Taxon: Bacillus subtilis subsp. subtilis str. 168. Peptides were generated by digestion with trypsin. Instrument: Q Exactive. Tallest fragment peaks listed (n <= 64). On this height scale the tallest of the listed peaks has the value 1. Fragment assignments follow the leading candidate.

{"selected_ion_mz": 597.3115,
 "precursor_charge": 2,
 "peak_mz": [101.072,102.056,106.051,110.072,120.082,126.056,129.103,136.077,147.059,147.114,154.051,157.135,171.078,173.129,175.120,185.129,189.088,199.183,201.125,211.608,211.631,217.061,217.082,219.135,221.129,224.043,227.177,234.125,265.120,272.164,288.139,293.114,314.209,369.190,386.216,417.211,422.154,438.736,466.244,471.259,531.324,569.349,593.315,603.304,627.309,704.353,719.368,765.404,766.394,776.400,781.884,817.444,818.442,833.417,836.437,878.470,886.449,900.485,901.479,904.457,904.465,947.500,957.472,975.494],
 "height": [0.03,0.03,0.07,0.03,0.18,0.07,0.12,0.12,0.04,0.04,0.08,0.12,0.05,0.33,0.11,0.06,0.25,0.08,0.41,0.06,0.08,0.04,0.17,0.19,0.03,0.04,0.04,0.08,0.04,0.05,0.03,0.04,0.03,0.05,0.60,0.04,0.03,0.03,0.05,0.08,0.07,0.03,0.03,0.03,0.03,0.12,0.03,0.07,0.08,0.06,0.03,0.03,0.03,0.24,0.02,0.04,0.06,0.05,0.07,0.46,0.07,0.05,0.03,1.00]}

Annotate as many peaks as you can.
  975.494 b11
  904.457 b10
  201.125 y2-H2O
  833.417 b9
  219.135 y2
  120.082 imm. F
  157.135 AL-CO internal
  471.259 b5
  106.051 y1
  185.129 AL internal
  776.400 b8
  886.449 b10-H2O
  272.164 y3-H2O
  947.500 a11
  417.211 b9++
  957.472 b11-H2O
  719.368 b7
  102.056 imm. E

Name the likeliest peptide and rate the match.
KGEGVTFGGAALS (very strong, 99%)

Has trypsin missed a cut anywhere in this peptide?
Yes, 1: after K1.

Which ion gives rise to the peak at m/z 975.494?
What appears at m/z 975.494 is b11, namely the first 11 residues (KGEGVTFGGAA), charge 1+.